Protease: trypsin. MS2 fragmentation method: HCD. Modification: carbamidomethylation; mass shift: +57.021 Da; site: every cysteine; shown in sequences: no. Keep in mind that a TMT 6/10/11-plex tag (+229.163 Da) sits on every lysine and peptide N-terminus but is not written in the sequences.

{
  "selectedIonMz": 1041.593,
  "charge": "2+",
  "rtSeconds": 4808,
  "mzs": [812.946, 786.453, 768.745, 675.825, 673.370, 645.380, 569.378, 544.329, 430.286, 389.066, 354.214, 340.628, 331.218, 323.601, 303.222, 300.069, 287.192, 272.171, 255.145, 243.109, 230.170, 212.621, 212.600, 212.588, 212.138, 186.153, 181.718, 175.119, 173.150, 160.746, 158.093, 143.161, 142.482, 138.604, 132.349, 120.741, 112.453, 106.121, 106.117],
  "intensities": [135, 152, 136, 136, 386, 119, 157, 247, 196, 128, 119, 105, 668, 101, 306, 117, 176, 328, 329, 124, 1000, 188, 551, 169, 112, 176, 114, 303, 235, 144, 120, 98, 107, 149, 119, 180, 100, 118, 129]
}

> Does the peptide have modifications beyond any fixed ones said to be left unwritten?
None to report.

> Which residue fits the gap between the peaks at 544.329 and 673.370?
Observed difference: 129.041. Matching residue: glutamate (E). Residue mass: 129.043.

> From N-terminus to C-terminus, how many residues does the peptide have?
Residue count: 17.

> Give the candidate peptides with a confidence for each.
TVNELQNLTAAEVVVPR
ID confidence: secure

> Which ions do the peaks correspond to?
  230.17 intact tag
  331.22 b1
  673.37 b4
  255.15 y2-NH3
  272.17 y2
  303.22 a1
  175.12 y1
  544.33 b3
  430.29 b2
  569.38 y5
  786.45 b5
  243.11 int(QN)
  158.09 y1-NH3
  645.38 a4
  354.21 y3-NH3

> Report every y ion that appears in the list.
y1, y2 and y5.